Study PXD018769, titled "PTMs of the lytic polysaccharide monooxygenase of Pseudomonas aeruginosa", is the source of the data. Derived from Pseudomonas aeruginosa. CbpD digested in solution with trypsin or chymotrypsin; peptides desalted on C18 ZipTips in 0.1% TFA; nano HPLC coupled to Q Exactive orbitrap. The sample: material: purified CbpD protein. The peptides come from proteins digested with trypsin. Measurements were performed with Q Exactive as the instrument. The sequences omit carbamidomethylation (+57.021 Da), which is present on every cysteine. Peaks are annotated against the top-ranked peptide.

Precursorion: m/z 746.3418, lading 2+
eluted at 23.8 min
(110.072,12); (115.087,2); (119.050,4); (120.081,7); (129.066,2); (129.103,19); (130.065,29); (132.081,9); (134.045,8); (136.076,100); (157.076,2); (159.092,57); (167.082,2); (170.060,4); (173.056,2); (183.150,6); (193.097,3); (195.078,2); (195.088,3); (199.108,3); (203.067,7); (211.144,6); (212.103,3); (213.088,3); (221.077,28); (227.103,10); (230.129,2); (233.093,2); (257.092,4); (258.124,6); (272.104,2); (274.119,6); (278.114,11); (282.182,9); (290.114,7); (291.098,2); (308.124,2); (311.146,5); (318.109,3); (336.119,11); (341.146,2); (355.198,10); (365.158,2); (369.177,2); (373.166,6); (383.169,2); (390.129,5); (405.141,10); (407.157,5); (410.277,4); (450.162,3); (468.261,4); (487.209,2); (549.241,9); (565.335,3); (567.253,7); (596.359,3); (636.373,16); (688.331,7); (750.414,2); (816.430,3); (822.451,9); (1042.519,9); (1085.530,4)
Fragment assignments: 134.05: y1+ | 136.08: imm(Y) | 159.09: imm(W) | 173.06: b2+ | 183.15: int(PL-CO) | 199.11: int(PE-CO) | 203.07: y2-H2O+ | 211.14: int(PL) | 212.10: int(NP) | 221.08: y2+ | 227.10: int(PE) | 230.13: int(AW-CO) | 258.12: int(AW) | 274.12: int(WS) | 278.11: int(YN) | 282.18: int(PLA) | 308.12: a3+ | 318.11: b3-H2O+ | 336.12: b3+ | 341.15: int(NPE) | 355.20: int(PEK) | 407.16: y3+ | 410.28: int(KPLA) | 450.16: b4+ | 468.26: int(PLAW) | 565.34: int(PEKPL) | 636.37: int(PEKPLA) | 688.33: y6+ | 816.43: y7+ | 1042.52: y9+ | 1085.53: b10+
First choice: DGYNPEKPLAWSD
Confidence: very strong
Calculated monoisotopic mass: 1490.6678 Da
Bonds covered: 8 of 12
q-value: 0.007
From protein: Chitin-binding protein CbpD (cbpD, Q9I589)
Peptide ends: one end was not made by the enzyme
Order not shown by the fragments: D1-G2, P5-E6, P8-A10